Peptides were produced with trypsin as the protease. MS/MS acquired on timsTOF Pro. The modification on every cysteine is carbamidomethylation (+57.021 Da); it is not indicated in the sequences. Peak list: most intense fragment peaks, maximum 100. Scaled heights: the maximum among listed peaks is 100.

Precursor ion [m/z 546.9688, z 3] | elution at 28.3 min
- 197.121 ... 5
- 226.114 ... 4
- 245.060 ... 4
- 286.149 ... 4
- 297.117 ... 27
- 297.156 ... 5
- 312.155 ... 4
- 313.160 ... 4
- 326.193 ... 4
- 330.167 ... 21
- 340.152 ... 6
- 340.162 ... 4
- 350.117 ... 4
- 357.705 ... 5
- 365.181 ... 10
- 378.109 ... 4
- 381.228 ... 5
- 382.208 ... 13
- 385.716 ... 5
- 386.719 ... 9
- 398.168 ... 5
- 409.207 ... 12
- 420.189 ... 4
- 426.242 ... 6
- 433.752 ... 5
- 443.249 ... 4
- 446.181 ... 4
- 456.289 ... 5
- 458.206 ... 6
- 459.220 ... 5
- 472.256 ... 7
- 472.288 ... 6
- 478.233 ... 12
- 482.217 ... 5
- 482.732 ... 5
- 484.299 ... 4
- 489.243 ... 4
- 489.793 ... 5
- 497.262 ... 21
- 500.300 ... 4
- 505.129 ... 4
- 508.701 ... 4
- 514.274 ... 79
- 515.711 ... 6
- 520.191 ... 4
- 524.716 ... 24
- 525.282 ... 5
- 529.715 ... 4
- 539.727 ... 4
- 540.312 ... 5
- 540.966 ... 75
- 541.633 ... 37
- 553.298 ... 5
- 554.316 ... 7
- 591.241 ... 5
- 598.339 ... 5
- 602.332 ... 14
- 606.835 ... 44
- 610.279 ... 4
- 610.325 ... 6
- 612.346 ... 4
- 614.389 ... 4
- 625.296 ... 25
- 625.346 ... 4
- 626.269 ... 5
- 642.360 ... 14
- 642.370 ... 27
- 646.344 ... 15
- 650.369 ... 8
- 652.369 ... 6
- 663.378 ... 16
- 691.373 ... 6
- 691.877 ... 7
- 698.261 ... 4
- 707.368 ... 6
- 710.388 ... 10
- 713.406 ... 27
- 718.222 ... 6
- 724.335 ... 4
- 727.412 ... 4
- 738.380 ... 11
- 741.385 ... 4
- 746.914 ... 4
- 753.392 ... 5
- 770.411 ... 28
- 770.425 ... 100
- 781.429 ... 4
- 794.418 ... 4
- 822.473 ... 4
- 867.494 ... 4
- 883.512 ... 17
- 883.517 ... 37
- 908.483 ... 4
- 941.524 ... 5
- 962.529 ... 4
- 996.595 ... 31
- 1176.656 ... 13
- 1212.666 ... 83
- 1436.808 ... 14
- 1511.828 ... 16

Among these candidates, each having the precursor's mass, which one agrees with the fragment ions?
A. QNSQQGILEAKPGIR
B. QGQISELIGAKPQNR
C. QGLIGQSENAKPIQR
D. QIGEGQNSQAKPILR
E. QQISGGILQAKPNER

Final answer: B, QGQISELIGAKPQNR.

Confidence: 0.99
Ions assigned: {"286.149": "a3", "297.117": "b3-NH3", "312.155": "internal-ISE-H2O", "330.167": "internal-ISE", "340.162": "internal-PQN", "385.716": "y7++", "433.752": "y8-NH3++", "443.249": "internal-ISEL", "514.274": "y4", "540.966": "p-H2O+++", "554.316": "b11-H2O++", "606.835": "y11++", "625.296": "b6-H2O", "625.346": "y5-NH3", "626.269": "b6-NH3", "642.370": "y5", "663.378": "y12++", "713.406": "y6", "727.412": "y13++", "738.380": "b7-H2O", "746.914": "y14-H2O++", "753.392": "y7-NH3", "770.425": "y7", "883.512": "y8", "908.483": "b9-H2O", "996.595": "y9", "1212.666": "y11", "1436.808": "y13-NH3"}